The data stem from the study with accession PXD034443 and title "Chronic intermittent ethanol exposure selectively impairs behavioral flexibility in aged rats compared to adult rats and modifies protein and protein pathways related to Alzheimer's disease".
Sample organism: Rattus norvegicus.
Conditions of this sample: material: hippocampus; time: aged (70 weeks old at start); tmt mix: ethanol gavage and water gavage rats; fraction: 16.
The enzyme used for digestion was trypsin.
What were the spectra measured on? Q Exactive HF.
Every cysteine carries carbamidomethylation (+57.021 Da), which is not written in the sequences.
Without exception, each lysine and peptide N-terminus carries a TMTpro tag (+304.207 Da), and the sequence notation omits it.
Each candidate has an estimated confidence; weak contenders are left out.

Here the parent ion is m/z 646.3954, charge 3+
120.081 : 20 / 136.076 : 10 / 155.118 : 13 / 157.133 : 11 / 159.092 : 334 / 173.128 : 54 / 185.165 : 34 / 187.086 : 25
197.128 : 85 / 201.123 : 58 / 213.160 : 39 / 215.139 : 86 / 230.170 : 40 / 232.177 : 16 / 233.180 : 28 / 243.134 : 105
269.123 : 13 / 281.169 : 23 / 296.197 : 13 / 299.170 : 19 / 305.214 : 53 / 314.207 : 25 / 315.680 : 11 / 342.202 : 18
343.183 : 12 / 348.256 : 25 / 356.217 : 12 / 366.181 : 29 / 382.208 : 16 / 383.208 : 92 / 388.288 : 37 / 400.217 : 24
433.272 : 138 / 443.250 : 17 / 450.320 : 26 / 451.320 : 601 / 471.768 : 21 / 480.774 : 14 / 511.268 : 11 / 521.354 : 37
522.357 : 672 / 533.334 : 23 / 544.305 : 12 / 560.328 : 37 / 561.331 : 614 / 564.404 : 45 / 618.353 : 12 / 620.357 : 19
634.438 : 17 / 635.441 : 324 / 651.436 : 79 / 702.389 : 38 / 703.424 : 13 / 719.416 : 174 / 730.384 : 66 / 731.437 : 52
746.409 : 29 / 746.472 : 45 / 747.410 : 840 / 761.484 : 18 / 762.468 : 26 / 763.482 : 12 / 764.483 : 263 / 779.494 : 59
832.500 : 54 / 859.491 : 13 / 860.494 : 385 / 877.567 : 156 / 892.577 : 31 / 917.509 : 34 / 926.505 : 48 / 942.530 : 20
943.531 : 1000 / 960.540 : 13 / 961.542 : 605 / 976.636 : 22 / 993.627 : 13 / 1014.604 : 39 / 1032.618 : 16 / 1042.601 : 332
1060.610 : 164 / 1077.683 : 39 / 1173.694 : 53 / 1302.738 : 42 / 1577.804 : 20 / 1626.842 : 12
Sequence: QQWITVLELAK 0.99
Modifications: only the fixed ones; Precursor mass error: +0.0 ppm; Matched intensity: 86%; Cleavages seen: 10 of 10; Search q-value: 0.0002; Organism: Rattus norvegicus; Observed mass: 1936.164 Da
Identified fragments: 451.320 (y1 +K) | 522.357 (y2 +A) | 635.441 (y3 +L) | 764.483 (y4 +E) | 877.567 (y5 +L) | 976.636 (y6 +V) | 1077.683 (y7 +T) | 433.272 (b1 +Q) | 561.331 (b2 +Q) | 747.410 (b3 +W) | 860.494 (b4 +I) | 961.542 (b5 +T) | 1060.610 (b6 +V) | 1173.694 (b7 +L) | 1302.738 (b8 +E) | 746.472 (y4-H2O) | 544.305 (b2-NH3) | 730.384 (b3-NH3) | 943.531 (b5-H2O) | 1042.601 (b6-H2O) | 533.334 (a2) | 719.416 (a3) | 832.500 (a4) | 1032.618 (a6) | 173.128 (TV-CO internal) | 185.165 (VL-CO internal) | 197.128 (IT-H2O internal) | 201.123 (TV internal) | 213.160 (VL internal) | 215.139 (IT internal) | 243.134 (LE internal) | 296.197 (ITV-H2O internal) | 314.207 (ITV internal) | 342.202 (VLE internal) | 356.217 (LEL internal) | 443.250 (TVLE internal) | 159.092 (W immonium) | 305.214 (whole tag)